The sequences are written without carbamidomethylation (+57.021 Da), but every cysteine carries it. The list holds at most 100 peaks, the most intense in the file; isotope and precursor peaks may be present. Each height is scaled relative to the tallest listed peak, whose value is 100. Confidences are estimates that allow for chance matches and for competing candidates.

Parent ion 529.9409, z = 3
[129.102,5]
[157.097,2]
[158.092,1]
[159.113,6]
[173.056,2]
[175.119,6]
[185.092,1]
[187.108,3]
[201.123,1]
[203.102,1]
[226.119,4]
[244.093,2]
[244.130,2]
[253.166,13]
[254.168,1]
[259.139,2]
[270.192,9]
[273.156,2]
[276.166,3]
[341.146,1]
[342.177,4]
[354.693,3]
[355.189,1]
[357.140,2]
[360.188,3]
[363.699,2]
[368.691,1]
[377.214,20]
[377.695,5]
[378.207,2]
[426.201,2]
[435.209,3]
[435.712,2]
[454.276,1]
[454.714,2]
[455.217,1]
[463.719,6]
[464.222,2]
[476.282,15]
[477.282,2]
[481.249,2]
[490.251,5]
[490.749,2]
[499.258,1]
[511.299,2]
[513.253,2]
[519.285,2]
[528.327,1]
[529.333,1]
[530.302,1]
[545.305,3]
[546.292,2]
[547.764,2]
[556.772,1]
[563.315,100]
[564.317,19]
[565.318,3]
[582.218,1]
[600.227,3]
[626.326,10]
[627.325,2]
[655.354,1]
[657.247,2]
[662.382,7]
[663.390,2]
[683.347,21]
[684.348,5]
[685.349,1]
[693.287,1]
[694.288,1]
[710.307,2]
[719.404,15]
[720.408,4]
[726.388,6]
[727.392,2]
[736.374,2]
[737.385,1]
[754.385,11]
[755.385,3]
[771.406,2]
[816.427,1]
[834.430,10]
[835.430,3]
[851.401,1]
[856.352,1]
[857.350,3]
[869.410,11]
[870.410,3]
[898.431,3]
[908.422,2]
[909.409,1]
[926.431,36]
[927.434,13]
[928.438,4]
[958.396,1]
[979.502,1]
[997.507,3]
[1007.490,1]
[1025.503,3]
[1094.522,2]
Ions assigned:
175.119	y1
276.166	y2
377.214	y3
476.282	y4
563.315	y5
662.382	y6
719.404	y7
834.430	y8
270.192	b2
454.276	b4
511.299	b5
626.326	b6
683.347	b7
342.177	b7 2+
754.385	b8
377.695	b8 2+
869.410	b9
435.209	b9 2+
926.431	b10
463.719	b10 2+
1025.503	b11
513.253	b11 2+
556.772	b12 2+
158.092	y1-NH3
259.139	y2-NH3
360.188	y3-NH3
545.305	y5-H2O
546.292	y5-NH3
273.156	y5-H2O 2+
816.427	y8-H2O
253.166	b2-NH3
736.374	b8-H2O
368.691	b8-H2O 2+
851.401	b9-H2O
426.201	b9-H2O 2+
908.422	b10-H2O
909.409	b10-NH3
454.714	b10-H2O 2+
1007.490	b11-H2O
1094.522	b12-H2O
547.764	b12-H2O 2+
655.354	a7
726.388	a8
997.507	a11
129.102	int. GV-CO
157.097	int. GV
159.113	int. VS-CO
173.056	int. GD
185.092	int. PS
187.108	int. VS
201.123	int. VT
203.102	int. TT
226.119	int. GVS-H2O
244.093	int. DGA
244.130	int. GVS
357.140	int. PSGD
254.168	b2-NH3 isotope
435.712	b9 2+ isotope
455.217	b10-H2O 2+ isotope
464.222	b10 2+ isotope
477.282	y4 isotope
564.317	y5 isotope
565.318	y5 2nd isotope
627.325	b6 isotope
663.390	y6 isotope
684.348	b7 isotope
685.349	b7 2nd isotope
720.408	y7 isotope
727.392	a8 isotope
755.385	b8 isotope
835.430	y8 isotope
870.410	b9 isotope
927.434	b10 isotope
928.438	b10 2nd isotope
Sequence: LRPSGDGADGVSVTTR
Certainty: 99%
Mods: none; Elemental formula: C64H110N22O25; Theoretical neutral mass: 1586.8012 Da; Backbone bonds with an ion: 13 of 15; Protein's organism: Homo sapiens; Observed mass: 1586.801 Da

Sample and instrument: Organism of origin: Homo sapiens. The data were collected using HCD fragmentation.